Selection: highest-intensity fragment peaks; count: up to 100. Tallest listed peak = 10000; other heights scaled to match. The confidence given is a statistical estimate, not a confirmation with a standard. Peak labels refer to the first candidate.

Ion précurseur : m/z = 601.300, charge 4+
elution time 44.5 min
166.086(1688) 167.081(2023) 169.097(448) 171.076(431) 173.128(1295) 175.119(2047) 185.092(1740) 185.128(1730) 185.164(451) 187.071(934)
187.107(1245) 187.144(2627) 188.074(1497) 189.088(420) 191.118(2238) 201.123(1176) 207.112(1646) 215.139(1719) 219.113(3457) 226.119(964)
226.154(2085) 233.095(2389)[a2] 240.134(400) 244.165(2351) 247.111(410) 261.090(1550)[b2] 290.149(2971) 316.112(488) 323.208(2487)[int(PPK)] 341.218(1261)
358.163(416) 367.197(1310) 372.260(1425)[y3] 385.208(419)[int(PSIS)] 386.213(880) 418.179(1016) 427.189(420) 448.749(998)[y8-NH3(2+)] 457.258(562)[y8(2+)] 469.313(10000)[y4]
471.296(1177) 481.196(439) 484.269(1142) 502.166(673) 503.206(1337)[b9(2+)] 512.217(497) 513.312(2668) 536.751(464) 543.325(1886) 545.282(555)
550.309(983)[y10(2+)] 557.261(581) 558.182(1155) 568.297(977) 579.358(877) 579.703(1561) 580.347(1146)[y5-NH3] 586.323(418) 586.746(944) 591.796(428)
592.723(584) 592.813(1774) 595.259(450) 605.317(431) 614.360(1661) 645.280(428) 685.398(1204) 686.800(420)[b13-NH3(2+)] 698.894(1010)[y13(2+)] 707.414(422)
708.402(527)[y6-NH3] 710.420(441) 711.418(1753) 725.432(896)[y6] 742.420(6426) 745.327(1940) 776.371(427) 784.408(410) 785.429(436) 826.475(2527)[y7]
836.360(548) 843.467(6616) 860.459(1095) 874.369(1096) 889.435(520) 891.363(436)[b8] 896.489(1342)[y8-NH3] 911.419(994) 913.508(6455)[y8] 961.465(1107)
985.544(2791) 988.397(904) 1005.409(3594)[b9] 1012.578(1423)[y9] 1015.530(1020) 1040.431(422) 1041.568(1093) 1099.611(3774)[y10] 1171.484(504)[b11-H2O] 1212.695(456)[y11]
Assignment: METTHSFGNPSISVSTQQPPKK isolated at M+1 0.90
Modified residues: none; Chemical formula: C103H165N29O35S; Calculated monoisotopic mass: 2400.1744 Da; Source protein: Lipoma-preferred partner (LPP, Q93052); Position in protein: 23-44

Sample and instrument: Organism(s): Homo sapiens. Sample details: material: saphenous vein tissue; clinical group: normal saphenous vein; extract: 0.5 M NaCl extract. Cleavage enzyme: trypsin. Precursors were fragmented using HCD.